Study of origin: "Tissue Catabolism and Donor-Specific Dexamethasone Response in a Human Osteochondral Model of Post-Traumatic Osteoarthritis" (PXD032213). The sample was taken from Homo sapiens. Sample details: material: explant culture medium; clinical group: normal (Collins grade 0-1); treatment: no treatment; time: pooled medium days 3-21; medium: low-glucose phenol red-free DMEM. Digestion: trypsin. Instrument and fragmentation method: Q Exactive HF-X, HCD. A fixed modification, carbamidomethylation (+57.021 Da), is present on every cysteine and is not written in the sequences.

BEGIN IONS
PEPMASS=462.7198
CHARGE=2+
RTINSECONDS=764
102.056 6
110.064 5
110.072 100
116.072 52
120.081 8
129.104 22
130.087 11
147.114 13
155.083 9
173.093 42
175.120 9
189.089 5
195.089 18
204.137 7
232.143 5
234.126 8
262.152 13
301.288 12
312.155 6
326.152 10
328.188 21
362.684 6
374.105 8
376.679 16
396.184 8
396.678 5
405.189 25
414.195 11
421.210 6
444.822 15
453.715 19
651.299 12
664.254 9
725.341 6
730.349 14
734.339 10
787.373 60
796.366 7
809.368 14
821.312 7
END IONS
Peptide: HGNRGETGP
Estimated probability: 99%
Not ruled out: n/a
Chemical formula: C36H57N15O14
Calculated mass: 923.4209 Da
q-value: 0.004
From protein: Collagen alpha-2(I) chain (COL1A2, P08123)
Location: 975-983
Species: Homo sapiens
Fragment matches: E immonium (102.056) | H immonium (110.072) | y1 (116.072) | y2-H2O (155.083) | y2 (173.093) | b2 (195.089) | b6²⁺ (326.152) | b7²⁺ (376.679) | b8-H2O²⁺ (396.184) | b8-NH3²⁺ (396.678) | b8²⁺ (405.189) | parent-H2O²⁺ (453.715) | b6 (651.299) | y7 (730.349) | b7-H2O (734.339) | y8 (787.373) | b8 (809.368)